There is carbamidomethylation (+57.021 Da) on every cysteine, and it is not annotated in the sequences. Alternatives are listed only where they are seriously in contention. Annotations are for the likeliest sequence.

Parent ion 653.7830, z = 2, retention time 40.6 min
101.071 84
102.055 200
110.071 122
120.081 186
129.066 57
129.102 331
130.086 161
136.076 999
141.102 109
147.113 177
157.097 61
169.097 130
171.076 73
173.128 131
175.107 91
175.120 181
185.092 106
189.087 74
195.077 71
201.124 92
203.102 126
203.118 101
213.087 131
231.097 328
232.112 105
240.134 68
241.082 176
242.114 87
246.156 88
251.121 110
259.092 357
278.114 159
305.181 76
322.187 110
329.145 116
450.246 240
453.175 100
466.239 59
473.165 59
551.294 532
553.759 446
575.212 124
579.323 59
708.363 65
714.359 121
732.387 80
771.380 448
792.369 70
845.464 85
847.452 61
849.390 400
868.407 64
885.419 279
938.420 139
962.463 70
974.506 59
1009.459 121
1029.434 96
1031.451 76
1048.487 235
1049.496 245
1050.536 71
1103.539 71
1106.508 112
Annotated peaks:
| m/z | ion |
|---|---|
| 175.120 | y1 +R |
| 322.187 | y2 +F |
| 450.246 | y4 +GA |
| 551.294 | y5 +T |
| 714.359 | y6 +Y |
| 771.380 | y7 +G |
| 885.419 | y8 +N |
| 1048.487 | y9 +Y |
| 259.092 | b2 +EE |
| 1031.451 | y9-17 |
| 241.082 | b2-18 |
| 575.212 | b5-18 |
| 102.055 | a1 |
| 231.097 | a2 |
| 101.071 | GA-28 internal |
| 129.066 | GA internal |
| 278.114 | YN internal |
| 120.081 | imm F |
| 136.076 | imm Y |
| 1049.496 | y9 isotope |
Proposed peptide: EEYNGYTGAFR
Confidence: probable
Elemental formula: C58H79N15O20; Monoisotopic mass: 1305.5626 Da; Cleavages seen: 8 of 10; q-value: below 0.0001; Observed mass: 1305.551 Da; Residues whose order the peaks leave open: G8-A9

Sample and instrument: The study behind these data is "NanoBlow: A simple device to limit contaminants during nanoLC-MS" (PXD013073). Source species: Mus musculus. Conditions of this sample: material: brain tryptic digest; dose: 100 ng peptide injected. The peptides come from proteins digested with trypsin. MS/MS on Q Exactive, fragmentation by HCD.